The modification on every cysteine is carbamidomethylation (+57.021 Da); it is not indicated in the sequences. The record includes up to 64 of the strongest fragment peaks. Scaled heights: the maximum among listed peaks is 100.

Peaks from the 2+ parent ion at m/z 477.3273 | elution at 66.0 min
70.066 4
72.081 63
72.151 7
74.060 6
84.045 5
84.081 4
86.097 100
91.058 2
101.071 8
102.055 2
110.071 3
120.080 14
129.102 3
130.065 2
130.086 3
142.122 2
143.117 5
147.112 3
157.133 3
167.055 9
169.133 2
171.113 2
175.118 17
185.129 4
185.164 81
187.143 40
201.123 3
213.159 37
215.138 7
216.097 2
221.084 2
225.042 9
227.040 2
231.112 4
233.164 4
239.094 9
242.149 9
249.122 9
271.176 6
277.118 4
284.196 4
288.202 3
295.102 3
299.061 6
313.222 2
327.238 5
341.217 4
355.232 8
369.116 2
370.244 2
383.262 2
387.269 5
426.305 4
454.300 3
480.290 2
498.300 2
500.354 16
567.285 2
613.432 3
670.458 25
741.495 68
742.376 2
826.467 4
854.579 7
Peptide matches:
  VLAGILVLR (99%)
Theoretical neutral mass: 952.6433 Da; Mass error: -3.4 ppm
Peak assignments:
imm(L/I): 86.097
a2: 185.164
y7: 741.495
imm(V): 72.081
b2: 213.159
y6: 670.458
y1: 175.118
y4: 500.354
internal-LAG: 242.149
internal-LAGI: 355.232
y8: 854.579
y2-NH3: 271.176
internal-GI-CO: 143.117
y3: 387.269
b3: 284.196
b4: 341.217
internal-LA: 185.129
a5: 426.305
internal-LA-CO: 157.133
y5: 613.432
b5: 454.300
y2: 288.202
y3-NH3: 370.244
internal-GI: 171.113
internal-GILV: 383.262
a4: 313.222

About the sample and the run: organism=Nitrospira moscoviensis. Conditions of this sample: run type: fraction series; strain: M-1; genome: NZ_CP011801.1; material: cells; medium: NOB mineral salts medium with nitrite; setting: membrane bioreactor, steady state; extract: soluble protein fraction, high pH reversed-phase fractionated; fraction: high pH fraction 8. Digestion: trypsin. Mass spectrometer used: Q Exactive.